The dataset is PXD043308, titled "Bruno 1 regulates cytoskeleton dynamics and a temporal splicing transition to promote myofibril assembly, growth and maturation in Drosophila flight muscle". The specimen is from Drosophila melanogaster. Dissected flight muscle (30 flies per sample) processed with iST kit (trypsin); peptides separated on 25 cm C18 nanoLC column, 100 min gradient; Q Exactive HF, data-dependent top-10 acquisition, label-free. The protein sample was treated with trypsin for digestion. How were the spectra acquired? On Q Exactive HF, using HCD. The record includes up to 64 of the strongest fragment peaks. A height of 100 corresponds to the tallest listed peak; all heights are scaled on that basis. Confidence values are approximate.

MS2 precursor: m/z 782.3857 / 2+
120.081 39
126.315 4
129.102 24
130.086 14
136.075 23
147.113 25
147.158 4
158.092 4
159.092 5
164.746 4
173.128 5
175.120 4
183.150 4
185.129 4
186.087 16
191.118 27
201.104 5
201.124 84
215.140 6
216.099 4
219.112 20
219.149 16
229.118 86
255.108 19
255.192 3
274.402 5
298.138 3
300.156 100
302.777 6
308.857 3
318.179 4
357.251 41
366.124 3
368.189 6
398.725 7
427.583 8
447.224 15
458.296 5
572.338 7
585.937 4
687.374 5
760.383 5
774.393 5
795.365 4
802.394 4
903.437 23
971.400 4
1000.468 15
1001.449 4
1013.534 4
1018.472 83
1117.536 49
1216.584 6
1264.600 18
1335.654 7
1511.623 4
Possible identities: {"DLAFVDTDDNTPLK": "strong"}
Molecular formula: C68H106N16O26
Calculated monoisotopic mass: 1562.7464 Da
Precursor error: +6.7 ppm
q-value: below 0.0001
From protein: Unextended protein (uex, A0A0B7P9G0)
Neutral mass: 1562.757 Da
Order not fixed by the main ion series: D1-L2, P12-L13
Peak annotations:
| m/z | ion |
|---|---|
| 120.081 | imm. F |
| 129.102 | y1-H2O |
| 130.086 | y1-NH3 |
| 147.113 | y1 |
| 185.129 | LA internal |
| 191.118 | AF-CO internal |
| 201.124 | a2 |
| 216.099 | NT internal |
| 219.112 | AF internal |
| 229.118 | b2 |
| 300.156 | b3 |
| 318.179 | AFV internal |
| 357.251 | y3 |
| 447.224 | b4 |
| 458.296 | y4 |
| 572.338 | y5 |
| 687.374 | y6 |
| 802.394 | y7 |
| 903.437 | y8 |
| 1000.468 | y9-H2O |
| 1001.449 | y9-NH3 |
| 1018.472 | y9 |
| 1117.536 | y10 |
| 1264.600 | y11 |
| 1335.654 | y12 |